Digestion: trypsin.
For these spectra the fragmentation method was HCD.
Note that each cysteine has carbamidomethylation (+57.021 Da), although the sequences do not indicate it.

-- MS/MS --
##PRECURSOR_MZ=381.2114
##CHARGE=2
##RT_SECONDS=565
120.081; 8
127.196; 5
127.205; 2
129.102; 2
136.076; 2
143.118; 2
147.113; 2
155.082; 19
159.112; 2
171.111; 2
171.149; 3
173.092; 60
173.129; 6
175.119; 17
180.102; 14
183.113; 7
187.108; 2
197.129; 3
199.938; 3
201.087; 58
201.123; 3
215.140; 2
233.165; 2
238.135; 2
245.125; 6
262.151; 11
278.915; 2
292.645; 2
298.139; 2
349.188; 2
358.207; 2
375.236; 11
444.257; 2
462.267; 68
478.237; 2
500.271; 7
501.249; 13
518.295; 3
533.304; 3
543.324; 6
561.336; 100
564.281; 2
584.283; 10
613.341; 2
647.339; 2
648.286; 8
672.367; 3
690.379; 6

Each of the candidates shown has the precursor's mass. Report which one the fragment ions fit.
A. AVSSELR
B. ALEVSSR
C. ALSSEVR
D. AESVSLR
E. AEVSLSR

Answer: E

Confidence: very high, 99%
Annotated peaks: 159.112 internal VS-CO, 173.092 a2, 173.129 internal SL-CO, 175.119 y1, 183.113 internal SL-H2O, 187.108 internal VS, 201.087 b2, 201.123 internal SL, 245.125 y2-NH3, 262.151 y2, 358.207 y3-NH3, 375.236 y3, 444.257 y4-H2O, 462.267 y4, 500.271 b5, 543.324 y5-H2O, 561.336 y5, 672.367 y6-H2O, 690.379 y6